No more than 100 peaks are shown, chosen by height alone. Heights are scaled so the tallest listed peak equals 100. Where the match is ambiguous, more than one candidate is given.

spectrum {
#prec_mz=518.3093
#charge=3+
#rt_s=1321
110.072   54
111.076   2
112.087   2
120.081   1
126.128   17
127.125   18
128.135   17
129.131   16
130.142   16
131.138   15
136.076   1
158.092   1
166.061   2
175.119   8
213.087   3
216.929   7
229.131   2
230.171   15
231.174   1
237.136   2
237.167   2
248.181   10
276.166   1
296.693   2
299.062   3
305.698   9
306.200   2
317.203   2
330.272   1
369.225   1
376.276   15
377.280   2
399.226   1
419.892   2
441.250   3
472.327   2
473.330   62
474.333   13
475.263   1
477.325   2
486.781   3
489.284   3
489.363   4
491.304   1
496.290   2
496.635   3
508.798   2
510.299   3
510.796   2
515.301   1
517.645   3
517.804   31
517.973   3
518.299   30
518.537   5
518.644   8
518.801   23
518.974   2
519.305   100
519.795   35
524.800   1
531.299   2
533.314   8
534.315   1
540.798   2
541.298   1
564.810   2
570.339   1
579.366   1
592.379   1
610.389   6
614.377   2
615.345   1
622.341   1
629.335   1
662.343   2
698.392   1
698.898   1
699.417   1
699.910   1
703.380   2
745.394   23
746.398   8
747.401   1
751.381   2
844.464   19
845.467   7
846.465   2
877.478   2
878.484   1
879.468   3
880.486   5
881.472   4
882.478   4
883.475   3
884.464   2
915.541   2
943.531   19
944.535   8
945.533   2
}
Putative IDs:
- [+229.1629]-TTTPDVVHPK[+229.1629] (confidence 99%)
PTMs: a TMT 6/10/11-plex tag on the N-terminus and a TMT 6/10/11-plex tag on K10 | Theoretical neutral mass: 1551.9026 Da | Matched intensity: 52% | Bonds covered: 6 of 9 | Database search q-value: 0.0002 | From protein: Oxidation resistance protein 1 (Oxr1, Q4V8B0) | Protein positions: 167-176 | Taxon: Rattus norvegicus | Stretches of unproven order: T1-T3, P4-D5
Fragment matches:
473.330  y2
110.072  immonium H
745.394  b5
844.464  b6
943.531  b7
127.125  reporter ion
126.128  reporter ion
128.135  reporter ion
130.142  reporter ion
129.131  reporter ion
376.276  y1
230.171  intact tag
131.138  reporter ion
474.333  y2 M+1
305.698  y3++
533.314  b3
944.535  b7 M+1
746.398  b5 M+1
845.467  b6 M+1
610.389  y3
213.087  internal PD
377.280  y1 M+1
237.167  y2++
111.076  immonium H M+1
915.541  a7
237.136  internal VH
846.465  b6 M+2
540.798  b8++
306.200  y3++ M+1
945.533  b7 M+2
534.315  b3 M+1
747.401  b5 M+2
515.301  b3-H2O
592.379  y3-H2O
541.298  b8++ M+1
231.174  intact tag M+1

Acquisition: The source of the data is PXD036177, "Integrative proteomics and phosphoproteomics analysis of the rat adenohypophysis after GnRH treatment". In terms of species, the sample is from Rattus norvegicus. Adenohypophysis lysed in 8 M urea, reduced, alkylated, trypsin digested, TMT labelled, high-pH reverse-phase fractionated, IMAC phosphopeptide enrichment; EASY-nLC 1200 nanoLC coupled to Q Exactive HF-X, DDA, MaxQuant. Experimental condition: material: adenohypophysis; multiplexed conditions: negative control and GnRH (gonadorelin) treated. Proteins were cut into peptides with trypsin. Method used for fragmentation: HCD.